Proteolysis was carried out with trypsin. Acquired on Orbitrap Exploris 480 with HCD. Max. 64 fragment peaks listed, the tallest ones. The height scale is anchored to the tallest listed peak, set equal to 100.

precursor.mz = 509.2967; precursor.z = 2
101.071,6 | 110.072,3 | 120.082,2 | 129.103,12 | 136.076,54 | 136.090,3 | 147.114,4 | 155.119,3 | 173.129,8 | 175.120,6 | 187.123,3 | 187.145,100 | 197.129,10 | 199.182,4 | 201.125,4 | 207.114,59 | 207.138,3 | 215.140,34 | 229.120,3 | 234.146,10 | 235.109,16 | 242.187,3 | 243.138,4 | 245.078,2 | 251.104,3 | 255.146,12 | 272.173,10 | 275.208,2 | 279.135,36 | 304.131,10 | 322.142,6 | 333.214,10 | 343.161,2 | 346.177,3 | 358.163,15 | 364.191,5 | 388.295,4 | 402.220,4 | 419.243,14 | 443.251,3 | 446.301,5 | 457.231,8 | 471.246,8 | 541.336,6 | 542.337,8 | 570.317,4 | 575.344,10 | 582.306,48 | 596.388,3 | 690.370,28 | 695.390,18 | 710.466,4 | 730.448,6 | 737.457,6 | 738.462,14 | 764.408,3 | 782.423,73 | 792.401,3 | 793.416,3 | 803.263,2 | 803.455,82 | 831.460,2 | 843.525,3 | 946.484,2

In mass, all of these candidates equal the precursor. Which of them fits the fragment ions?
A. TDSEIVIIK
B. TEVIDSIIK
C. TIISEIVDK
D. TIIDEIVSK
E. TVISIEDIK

D, sequence TIIDEIVSK.

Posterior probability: 0.99
Ion assignments: 129.103 -> y1-H2O, 147.114 -> y1, 187.145 -> a2, 197.129 -> b2-H2O, 215.140 -> b2, 234.146 -> y2, 333.214 -> y3, 358.163 -> int. IDE, 443.251 -> b4, 446.301 -> y4, 457.231 -> int. DEIV, 471.246 -> int. IIDE, 575.344 -> y5, 690.370 -> y6, 803.455 -> y7
Likely co-fragmented peptide: AYSLYFPR/2 at m/z 508.77, with 175.120 -> y1, 235.109 -> b2, 272.173 -> y2, 322.142 -> b3, 419.243 -> y3, 582.306 -> y4, 695.390 -> y5, 782.423 -> y6